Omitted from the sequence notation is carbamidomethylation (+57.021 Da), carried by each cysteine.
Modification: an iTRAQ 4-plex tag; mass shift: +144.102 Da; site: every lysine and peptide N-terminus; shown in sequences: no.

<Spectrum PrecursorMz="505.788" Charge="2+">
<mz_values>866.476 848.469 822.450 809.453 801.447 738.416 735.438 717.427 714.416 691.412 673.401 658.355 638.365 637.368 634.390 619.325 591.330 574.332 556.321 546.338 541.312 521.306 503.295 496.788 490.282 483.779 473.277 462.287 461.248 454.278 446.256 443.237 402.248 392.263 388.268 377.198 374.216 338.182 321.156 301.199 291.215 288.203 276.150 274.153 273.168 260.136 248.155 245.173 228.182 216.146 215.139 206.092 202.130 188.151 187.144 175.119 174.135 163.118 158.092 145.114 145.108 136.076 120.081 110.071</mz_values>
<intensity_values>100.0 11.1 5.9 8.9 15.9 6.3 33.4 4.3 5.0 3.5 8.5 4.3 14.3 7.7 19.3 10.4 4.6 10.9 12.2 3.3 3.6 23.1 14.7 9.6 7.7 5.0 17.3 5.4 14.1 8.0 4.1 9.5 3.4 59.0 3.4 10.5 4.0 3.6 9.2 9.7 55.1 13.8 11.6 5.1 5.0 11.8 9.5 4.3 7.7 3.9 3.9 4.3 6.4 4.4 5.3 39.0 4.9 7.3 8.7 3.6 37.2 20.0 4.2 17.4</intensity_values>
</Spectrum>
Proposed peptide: GATSIVYR
Conf.: high, 99%
Modified residues: only the fixed ones; Molecular formula: C42[13C]3H75N12[15N]O13; Source protein: Calcium/calmodulin-dependent protein kinase type IV (Camk4, P08414); Position in protein: 51-58; Species: Mus musculus; Neutral mass: 1009.561 Da
Fragment assignments: 175.119 [y1], 145.108 [cleaved tag], 136.076 [Y immonium], 461.248 [b4], 556.321 [b5-H2O], 574.332 [b5], 496.788 [precursor-H2O++], 443.237 [b4-H2O], 321.156 [y2-NH3], 809.453 [y7], 158.092 [y1-NH3], 673.401 [b6], 637.368 [y5], 202.130 [b1], 738.416 [y6], 273.168 [b2], 174.135 [a1], 245.173 [a2], 374.216 [b3], 338.182 [y2], 546.338 [a5]

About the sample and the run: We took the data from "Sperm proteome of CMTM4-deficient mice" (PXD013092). The specimen is from Mus musculus. Sample details: material: sperm; itraq mix: Cmtm4 knockout and wild type. Protein digestion was performed with trypsin. The instrument in this experiment was Q Exactive.